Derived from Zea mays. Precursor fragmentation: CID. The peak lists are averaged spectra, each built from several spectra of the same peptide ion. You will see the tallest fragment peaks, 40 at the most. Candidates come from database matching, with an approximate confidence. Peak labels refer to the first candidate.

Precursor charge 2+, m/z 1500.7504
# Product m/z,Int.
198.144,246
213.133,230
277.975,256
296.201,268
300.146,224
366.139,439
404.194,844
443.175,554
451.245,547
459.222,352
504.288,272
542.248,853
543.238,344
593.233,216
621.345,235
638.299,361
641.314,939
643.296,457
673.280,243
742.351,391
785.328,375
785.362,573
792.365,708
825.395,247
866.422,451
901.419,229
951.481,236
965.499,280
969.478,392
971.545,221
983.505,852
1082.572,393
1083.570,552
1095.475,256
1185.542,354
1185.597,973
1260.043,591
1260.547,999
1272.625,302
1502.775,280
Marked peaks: 1185.597 -> y10, 641.314 -> int PTDEVV, 542.248 -> int PTDEV, 983.505 -> b9, 785.362 -> b7, 443.175 -> int PTDE, 866.422 -> b8-H2O, 1082.572 -> b10, 1272.625 -> y11, 965.499 -> b9-H2O, 296.201 -> int VVP
Potential peptides:
#1 IQTPTDEVVVPYDTVASPPEDLEETKK, 60%